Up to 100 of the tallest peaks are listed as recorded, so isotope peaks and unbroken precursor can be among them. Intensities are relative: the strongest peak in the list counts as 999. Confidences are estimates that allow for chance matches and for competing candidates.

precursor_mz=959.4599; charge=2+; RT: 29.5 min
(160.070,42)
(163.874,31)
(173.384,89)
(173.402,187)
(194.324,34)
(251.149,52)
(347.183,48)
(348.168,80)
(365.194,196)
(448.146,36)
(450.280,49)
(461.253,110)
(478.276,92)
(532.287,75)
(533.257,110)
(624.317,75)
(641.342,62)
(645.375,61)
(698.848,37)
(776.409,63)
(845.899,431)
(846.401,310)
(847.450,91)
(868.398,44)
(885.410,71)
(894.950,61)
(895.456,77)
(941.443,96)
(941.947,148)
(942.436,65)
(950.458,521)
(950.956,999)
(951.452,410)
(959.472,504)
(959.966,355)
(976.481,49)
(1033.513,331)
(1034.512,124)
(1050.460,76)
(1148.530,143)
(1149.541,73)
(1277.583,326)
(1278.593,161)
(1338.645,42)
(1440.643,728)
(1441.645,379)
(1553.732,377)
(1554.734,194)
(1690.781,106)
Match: QVHLYEDGEAMIQQTR
Match probability: 99%
Not ruled out: -
Modified residues: none; Molecular formula: C81H128N24O28S; Calculated monoisotopic mass: 1916.9051 Da; Error: +0.1 ppm; Backbone bonds with an ion: 11 of 15; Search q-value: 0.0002; Protein match: Aspartyl/glutamyl-tRNA(Asn/Gln) amidotransferase subunit B (gatB, A0A0D8FYL8); Protein positions: 245-260; Species: Ferrimicrobium acidiphilum; Precursor neutral mass: 1916.905 Da; Stretches of unproven order: Q1-V2, Q13-R16
What each peak is: 532.287 y4, 645.375 y5, 776.409 y6, 847.450 y7, 976.481 y8, 1033.513 y9, 1148.530 y10, 1277.583 y11, 1440.643 y12, 1553.732 y13, 1690.781 y14, 845.899 y14²⁺, 365.194 b3, 478.276 b4, 641.342 b5, 885.410 b7, 347.183 b3-H2O, 348.168 b3-NH3, 461.253 b4-NH3, 624.317 b5-NH3, 868.398 b7-NH3, 950.458 parent-H2O²⁺, 950.956 parent-NH3²⁺, 251.149 int HL, 846.401 y14²⁺+i, 951.452 parent-NH3²⁺+i, 1034.512 y9+i, 1149.541 y10+i, 1278.593 y11+i, 1441.645 y12+i, 1554.734 y13+i

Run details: Sample source (organism): Ferrimicrobium acidiphilum DSM 19497. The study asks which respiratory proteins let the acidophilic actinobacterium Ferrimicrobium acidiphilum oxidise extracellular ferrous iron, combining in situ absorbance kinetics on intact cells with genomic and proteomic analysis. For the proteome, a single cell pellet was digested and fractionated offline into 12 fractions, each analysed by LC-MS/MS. Sample details: run type: fraction series; strain: DSM 19497; material: cells; fraction: basic reverse phase fraction 07. The peptides result from digestion with trypsin. MS/MS on Orbitrap Fusion, fragmentation by HCD.